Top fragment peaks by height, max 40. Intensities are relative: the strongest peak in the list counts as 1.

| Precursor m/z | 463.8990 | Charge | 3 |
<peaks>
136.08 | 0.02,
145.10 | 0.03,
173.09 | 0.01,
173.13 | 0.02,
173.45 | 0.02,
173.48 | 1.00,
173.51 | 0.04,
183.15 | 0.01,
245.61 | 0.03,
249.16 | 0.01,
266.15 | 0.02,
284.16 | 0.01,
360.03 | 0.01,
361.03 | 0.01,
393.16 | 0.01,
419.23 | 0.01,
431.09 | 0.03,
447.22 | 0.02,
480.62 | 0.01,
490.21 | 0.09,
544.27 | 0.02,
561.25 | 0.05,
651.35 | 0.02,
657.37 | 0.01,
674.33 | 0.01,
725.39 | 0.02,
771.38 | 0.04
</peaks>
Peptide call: TAPSVYPLAPC(cm)GR [99%]
Modifications: carboxymethylation on C11 | Theoretical neutral mass: 1388.6758 Da | Precursor mass error: -0.5 ppm | Intensity explained: 19% | Backbone bonds with an ion: 6 of 12
Peak identities:
<peaks>
136.08 | 0.02 immonium Y,
145.10 | 0.03 a2,
173.09 | 0.01 b2,
173.13 | 0.02 unassigned,
173.45 | 0.02 unassigned,
173.48 | 1.00 unassigned,
173.51 | 0.04 unassigned,
183.15 | 0.01 unassigned,
245.61 | 0.03 y4 2+,
249.16 | 0.01 unassigned,
266.15 | 0.02 unassigned,
284.16 | 0.01 unassigned,
360.03 | 0.01 unassigned,
361.03 | 0.01 unassigned,
393.16 | 0.01 y3,
419.23 | 0.01 unassigned,
431.09 | 0.03 unassigned,
447.22 | 0.02 unassigned,
480.62 | 0.01 unassigned,
490.21 | 0.09 y4,
544.27 | 0.02 unassigned,
561.25 | 0.05 y5,
651.35 | 0.02 unassigned,
657.37 | 0.01 unassigned,
674.33 | 0.01 y6,
725.39 | 0.02 unassigned,
771.38 | 0.04 y7
</peaks>

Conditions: This sample is of Sus scrofa origin. Recorded for this sample: material: vocal fold; treatment: native (not decellularized). The peptides come from proteins digested with trypsin. Instrument of acquisition: Orbitrap Fusion.